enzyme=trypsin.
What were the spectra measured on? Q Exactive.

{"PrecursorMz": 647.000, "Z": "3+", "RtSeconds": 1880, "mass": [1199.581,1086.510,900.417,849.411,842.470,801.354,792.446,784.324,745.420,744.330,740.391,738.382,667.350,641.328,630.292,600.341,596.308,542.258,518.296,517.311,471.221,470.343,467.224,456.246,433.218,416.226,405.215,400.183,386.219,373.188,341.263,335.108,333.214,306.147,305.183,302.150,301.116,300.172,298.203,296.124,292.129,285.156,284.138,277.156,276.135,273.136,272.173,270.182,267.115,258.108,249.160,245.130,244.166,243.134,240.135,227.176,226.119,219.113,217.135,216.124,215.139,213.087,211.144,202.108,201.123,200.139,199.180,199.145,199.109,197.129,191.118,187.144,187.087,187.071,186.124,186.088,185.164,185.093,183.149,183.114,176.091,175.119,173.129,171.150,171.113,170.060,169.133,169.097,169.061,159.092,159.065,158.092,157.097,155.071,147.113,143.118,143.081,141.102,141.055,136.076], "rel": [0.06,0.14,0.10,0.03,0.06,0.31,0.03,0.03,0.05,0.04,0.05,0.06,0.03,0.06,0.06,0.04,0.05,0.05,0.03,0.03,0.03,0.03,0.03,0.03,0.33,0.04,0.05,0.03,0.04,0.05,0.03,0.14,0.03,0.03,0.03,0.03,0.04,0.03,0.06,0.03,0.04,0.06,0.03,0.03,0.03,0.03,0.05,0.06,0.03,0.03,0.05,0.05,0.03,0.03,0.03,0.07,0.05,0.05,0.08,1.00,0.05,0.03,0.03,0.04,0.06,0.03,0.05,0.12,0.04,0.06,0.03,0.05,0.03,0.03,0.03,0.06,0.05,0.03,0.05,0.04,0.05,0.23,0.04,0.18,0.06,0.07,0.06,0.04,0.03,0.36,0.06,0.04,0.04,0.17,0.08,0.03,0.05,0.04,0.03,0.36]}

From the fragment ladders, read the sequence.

Precursor: m/z 647.000; charge: 3+; neutral mass: 1937.978 Da.

y series from the C-terminal end, starting value H2O + H+ (19.018):
y1 175.119: +156.101 = R
y3 467.224: +292.105 = maybe E + Y; order not shown
y4 630.292: +163.068 = Y
y5 744.330: +114.038 = N
y6 801.354: +57.024 = G
y7 900.417: +99.063 = V
y8 1086.510: +186.093 = W
y9 1199.581: +113.071 = L/I
MH+ minus the last y ion: 739.40 = a stretch of undetermined residues

For the b series, read from the N-terminus and start from a proton (1.007):
b2 199.145: +198.138 = tentatively V + V
b3 270.182: +71.037 = A
b? 456.246: +186.064 = maybe W, or A + D, or E + G; order not shown
b? 641.328: +185.082 = maybe A + N, or G + Q; order not shown
b? 740.391: +99.063 = V

Putting the steps together: {198.138}A{186.064}{185.082}VLWVGNY{292.105}R. This is not a full sequence. L is written for L/I.

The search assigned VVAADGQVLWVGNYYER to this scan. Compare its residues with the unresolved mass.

VV accounts for the 198.138 gap (calc. 198.137).
AD accounts for the 186.064 gap (calc. 186.064).
GQ accounts for the 185.082 gap (calc. 185.080).
YE accounts for the 292.105 gap (calc. 292.106).
The peptide's calculated mass is 1937.964 Da.

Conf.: almost certain, 99%
Identified fragments: 136.076 -> imm(Y), 158.092 -> y1-NH3, 159.092 -> imm(W), 171.150 -> a2, 175.119 -> y1, 199.145 -> b2, 258.108 -> internal AAD, 270.182 -> b3, 285.156 -> internal GQV, 301.116 -> internal DGQ, 400.183 -> internal DGQV, 456.246 -> b5, 467.224 -> y3, 630.292 -> y4, 641.328 -> b7, 740.391 -> b8, 744.330 -> y5, 784.324 -> y6-NH3, 801.354 -> y6, 900.417 -> y7, 1086.510 -> y8, 1199.581 -> y9